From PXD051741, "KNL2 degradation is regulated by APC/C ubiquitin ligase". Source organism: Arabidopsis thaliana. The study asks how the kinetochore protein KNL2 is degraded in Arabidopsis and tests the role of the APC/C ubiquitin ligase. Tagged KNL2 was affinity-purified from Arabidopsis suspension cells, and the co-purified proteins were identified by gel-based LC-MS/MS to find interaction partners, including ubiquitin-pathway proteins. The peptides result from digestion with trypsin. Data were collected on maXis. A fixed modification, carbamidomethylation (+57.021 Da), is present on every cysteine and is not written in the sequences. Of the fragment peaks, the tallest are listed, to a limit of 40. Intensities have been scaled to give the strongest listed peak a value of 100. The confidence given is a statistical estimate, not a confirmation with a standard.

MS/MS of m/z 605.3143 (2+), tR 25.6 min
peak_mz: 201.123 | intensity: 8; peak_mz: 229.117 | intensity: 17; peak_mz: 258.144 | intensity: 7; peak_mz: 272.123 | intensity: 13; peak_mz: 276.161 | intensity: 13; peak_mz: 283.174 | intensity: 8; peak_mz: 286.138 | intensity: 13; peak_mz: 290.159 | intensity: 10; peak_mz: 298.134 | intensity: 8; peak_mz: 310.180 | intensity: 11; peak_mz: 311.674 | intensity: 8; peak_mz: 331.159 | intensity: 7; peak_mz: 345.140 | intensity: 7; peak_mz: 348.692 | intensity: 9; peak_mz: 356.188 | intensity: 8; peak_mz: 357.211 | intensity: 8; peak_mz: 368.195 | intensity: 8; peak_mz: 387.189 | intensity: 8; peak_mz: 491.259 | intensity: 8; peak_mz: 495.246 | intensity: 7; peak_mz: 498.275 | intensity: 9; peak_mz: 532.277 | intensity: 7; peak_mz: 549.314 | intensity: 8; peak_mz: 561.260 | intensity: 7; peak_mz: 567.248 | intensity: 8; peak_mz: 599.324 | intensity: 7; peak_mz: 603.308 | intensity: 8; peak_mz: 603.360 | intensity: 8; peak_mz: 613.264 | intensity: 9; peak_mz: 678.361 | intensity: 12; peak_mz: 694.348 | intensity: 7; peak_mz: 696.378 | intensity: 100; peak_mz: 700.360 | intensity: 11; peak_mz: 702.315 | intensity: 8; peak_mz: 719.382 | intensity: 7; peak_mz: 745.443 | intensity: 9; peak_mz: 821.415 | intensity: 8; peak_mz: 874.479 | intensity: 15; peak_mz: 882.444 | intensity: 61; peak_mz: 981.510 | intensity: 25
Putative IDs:
1. EVVGEPTSVHR, probability 0.99
Molecular formula: C51H84N16O18 | Calculated mass: 1208.6149 Da | Explained intensity: 55% | Termini: one end was not made by the enzyme | Order not shown by the fragments: E1-V2, G4-E5, S8-R11
Fragment assignments: y4 at 498.275 | y5 at 599.324 | y6 at 696.378 | y6²⁺ at 348.692 | y8 at 882.444 | y9 at 981.510 | y9²⁺ at 491.259 | b2 at 229.117 | y6-H2O at 678.361 | y10-NH3²⁺ at 532.277 | b3-H2O at 310.180 | a2 at 201.123 | VGE internal at 286.138